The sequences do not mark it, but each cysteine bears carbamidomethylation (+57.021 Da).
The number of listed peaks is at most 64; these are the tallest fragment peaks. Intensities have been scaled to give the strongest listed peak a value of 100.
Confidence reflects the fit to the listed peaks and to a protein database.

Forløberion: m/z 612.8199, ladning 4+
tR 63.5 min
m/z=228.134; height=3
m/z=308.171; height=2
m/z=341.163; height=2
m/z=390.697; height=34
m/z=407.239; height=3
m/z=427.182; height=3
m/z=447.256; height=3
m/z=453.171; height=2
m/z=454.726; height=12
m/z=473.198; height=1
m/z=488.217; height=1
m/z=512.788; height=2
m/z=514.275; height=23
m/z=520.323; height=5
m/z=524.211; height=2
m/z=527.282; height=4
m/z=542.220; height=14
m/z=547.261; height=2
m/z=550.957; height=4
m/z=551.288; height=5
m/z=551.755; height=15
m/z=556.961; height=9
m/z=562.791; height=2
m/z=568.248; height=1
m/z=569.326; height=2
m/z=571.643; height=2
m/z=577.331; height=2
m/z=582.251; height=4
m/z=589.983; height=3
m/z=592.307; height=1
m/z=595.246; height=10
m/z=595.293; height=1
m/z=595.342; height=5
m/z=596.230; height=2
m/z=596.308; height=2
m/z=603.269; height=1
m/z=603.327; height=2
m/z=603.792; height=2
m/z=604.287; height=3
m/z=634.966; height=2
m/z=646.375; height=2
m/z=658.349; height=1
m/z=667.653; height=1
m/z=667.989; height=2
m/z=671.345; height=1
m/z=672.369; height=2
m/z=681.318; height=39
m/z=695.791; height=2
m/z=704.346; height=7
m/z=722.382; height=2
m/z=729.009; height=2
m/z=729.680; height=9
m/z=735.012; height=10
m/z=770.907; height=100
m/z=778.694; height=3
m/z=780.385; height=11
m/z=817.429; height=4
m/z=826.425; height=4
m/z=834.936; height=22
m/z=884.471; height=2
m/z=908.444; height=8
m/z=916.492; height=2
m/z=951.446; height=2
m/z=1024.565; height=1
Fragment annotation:
y12++: 658.349
y14++: 722.382
y15++: 770.907
y15+++: 514.275
y16++: 834.936
y16+++: 556.961
y17++: 884.471
y17+++: 589.983
b5: 582.251
b6: 681.318
b6++: 341.163
b7: 780.385
b7++: 390.697
b8: 908.444
b8++: 454.726
y16-NH3++: 826.425
int(VQ): 228.134
First choice: HELSDVVQPGAALYGLESHLQGK
Estimated confidence: probable
PTMs: none
Molecular formula: C108H170N30O35
Mass error: +2.5 ppm
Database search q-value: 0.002
Neutral mass: 2447.250 Da
Termini: one end was not made by the enzyme
Order not fixed by the main ion series: H1-D5, G10-A11, A12-K23

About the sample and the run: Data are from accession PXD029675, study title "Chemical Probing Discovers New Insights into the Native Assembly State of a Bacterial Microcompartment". The sample analysed here came from Salmonella enterica subsp. enterica serovar Typhimurium str. LT2. Recorded for this sample: strain: LT2; treatment: DSSO cross-linker. The proteins underwent trypsin digestion. Acquisition: CID on Orbitrap Fusion Lumos.